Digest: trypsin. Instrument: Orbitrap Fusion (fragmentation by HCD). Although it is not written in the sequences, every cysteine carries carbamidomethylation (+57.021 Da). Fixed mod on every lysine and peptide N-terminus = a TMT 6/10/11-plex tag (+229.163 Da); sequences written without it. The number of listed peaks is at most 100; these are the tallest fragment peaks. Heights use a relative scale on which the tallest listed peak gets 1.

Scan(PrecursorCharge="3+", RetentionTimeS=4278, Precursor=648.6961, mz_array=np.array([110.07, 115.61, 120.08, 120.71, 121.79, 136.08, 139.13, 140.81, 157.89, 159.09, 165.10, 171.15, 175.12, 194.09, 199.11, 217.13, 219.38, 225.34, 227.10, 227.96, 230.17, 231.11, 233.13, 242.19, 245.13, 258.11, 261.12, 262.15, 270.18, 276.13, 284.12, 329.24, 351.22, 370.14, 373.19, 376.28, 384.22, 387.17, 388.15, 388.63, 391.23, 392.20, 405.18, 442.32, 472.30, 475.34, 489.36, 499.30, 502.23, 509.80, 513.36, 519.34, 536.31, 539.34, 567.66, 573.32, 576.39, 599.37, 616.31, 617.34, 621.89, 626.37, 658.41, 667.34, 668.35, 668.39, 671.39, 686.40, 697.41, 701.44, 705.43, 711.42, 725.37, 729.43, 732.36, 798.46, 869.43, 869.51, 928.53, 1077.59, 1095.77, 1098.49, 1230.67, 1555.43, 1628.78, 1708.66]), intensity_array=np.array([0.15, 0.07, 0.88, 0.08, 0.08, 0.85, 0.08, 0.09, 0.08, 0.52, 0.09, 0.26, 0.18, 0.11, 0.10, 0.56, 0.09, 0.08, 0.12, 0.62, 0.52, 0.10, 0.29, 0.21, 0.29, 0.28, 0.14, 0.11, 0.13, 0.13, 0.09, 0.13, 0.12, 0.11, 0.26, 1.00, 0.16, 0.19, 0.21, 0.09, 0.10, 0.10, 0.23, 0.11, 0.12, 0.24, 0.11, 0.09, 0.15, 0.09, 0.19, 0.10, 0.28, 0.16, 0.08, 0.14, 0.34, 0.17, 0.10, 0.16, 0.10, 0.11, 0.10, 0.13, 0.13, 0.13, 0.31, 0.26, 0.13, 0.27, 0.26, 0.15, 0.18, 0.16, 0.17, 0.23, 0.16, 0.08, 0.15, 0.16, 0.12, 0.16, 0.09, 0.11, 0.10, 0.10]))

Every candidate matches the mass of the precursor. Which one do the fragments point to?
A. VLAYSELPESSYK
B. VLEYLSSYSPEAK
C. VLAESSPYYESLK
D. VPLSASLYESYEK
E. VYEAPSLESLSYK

C, i.e. VLAESSPYYESLK. b and y ions that find a matching peak: 6 for A, 3 for B, 8 for C, 3 for D and 4 for E.

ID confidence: almost certain, 99%
Fragment matches:
y1: 376.28
imm(Y): 136.08
whole tag: 230.17
y3: 576.39
a5: 701.44
y4: 705.43
b6-H2O: 798.46
b3: 513.36
b5: 729.43
b5-H2O: 711.42
b1: 329.24
y2: 489.36
b2: 442.32